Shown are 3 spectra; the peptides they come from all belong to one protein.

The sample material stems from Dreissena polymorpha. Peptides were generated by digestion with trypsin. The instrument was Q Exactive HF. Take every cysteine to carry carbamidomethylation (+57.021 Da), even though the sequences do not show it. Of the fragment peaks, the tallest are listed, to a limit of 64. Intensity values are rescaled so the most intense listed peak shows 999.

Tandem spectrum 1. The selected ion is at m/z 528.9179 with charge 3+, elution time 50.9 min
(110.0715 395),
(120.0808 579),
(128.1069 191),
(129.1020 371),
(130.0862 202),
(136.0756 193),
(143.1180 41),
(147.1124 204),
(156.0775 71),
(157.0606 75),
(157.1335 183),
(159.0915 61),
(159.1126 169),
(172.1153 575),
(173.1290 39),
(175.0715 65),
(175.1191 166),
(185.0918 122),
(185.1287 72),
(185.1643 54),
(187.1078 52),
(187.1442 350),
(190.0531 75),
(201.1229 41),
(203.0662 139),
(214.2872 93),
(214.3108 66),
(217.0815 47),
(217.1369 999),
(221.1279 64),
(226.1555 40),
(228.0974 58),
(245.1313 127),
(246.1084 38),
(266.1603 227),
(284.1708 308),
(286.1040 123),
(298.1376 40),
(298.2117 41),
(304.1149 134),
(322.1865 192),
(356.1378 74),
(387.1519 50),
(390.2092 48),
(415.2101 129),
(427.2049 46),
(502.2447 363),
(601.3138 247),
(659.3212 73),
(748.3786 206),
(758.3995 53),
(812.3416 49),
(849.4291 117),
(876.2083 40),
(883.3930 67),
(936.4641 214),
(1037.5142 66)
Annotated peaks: a2 = 217.1369 | immonium F = 120.0808 | immonium H = 110.0715 | y1-H2O = 129.1020 | y4 = 502.2447 | y2 = 284.1708 | y5 = 601.3138 | y2-H2O = 266.1603 | y8 = 936.4641 | y6 = 748.3786 | y1 = 147.1124 | y1-NH3 = 130.0862 | int. VS-CO = 159.1126 | int. SD = 203.0662 | int. SDT = 304.1149 | y3 = 415.2101 | b2 = 245.1313 | int. SDT-H2O = 286.1040 | y7 = 849.4291 | int. SMH = 356.1378 | y9 = 1037.5142 | int. SD-CO = 175.0715 | int. VS = 187.1078 | int. DT = 217.0815 | int. LS = 201.1229 | int. LS-CO = 173.1290
What it could be:
* MLSDTTSTFVSMHK (confidence 0.99)

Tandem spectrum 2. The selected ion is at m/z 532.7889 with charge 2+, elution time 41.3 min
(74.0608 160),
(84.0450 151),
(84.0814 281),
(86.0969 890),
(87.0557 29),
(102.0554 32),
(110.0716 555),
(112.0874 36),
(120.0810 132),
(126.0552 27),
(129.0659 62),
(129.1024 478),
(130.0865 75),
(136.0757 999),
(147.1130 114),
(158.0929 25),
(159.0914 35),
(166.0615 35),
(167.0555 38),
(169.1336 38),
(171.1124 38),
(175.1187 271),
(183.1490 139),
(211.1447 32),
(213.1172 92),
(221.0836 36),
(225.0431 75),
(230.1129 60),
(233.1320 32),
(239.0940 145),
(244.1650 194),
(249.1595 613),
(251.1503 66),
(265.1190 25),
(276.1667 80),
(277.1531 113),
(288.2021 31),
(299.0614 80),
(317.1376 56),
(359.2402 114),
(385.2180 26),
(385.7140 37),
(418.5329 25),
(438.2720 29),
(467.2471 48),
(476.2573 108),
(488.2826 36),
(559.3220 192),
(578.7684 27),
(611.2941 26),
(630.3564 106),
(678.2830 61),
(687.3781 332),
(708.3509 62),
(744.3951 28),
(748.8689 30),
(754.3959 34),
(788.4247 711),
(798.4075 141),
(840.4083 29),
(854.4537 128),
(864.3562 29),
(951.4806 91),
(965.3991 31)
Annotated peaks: immonium Y = 136.0757 | immonium L/I = 86.0969 | y8 = 788.4247 | a2 = 249.1595 | y7 = 687.3781 | y1 = 175.1187 | y5 = 559.3220 | immonium T = 74.0608 | immonium E-H2O = 84.0450 | y3 = 359.2402 | b2 = 277.1531 | y6 = 630.3564 | y9 = 951.4806 | int. GA = 129.0659 | int. TGA = 230.1129 | y9-H2O++ = 467.2471 | y8-H2O++ = 385.7140 | y4 = 488.2826 | immonium R-NH3 = 112.0874 | immonium E = 102.0554 | y2 = 288.2021 | y1-NH3 = 158.0929 | int. YT = 265.1190
What it could be:
* LYTGAAEAIR (confidence 0.99)

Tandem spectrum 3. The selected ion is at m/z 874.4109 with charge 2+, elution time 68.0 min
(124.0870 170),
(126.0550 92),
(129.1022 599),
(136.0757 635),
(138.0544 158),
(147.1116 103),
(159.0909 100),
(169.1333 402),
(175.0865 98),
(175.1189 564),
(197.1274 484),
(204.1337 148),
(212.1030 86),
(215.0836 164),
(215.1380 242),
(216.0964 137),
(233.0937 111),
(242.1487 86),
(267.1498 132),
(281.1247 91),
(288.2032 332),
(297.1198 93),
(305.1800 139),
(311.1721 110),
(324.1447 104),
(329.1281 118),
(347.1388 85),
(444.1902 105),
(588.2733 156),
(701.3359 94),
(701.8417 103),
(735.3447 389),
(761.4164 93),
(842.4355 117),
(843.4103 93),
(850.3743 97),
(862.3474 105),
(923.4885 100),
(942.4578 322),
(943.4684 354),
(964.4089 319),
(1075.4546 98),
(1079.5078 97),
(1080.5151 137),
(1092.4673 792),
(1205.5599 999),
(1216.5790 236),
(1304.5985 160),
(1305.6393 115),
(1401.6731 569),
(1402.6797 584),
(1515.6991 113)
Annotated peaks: y9 = 1205.5599 | y8 = 1092.4673 | immonium Y = 136.0757 | y11 M+1 = 1402.6797 | y11 = 1401.6731 | y1 = 175.1189 | int. PV = 197.1274 | int. PV-CO = 169.1333 | y5 = 735.3447 | y7 = 964.4089 | b2-H2O = 215.0836 | y4 = 588.2733 | int. TN = 216.0964 | b3-H2O = 329.1281 | y12 = 1515.6991 | b2 = 233.0937 | int. NPV = 311.1721 | b4 = 444.1902 | y11++ M+1 = 701.8417 | y8-NH3 = 1075.4546 | y6 = 850.3743 | y11++ = 701.3359 | int. IQ = 242.1487 | int. NP = 212.1030 | b3 = 347.1388
What it could be:
* MTNPVIQNDFSYYR (confidence 0.99)

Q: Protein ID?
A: CYRIA/CYRIB Rac1 binding domain-containing protein (DPMN_083434, A0A9D3Y9B9).

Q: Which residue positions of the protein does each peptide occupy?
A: LYTGAAEAIR (57-66), MTNPVIQNDFSYYR (149-162), MLSDTTSTFVSMHK (204-217).

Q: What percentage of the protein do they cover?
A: 38 of 330 amino acid residues (12%).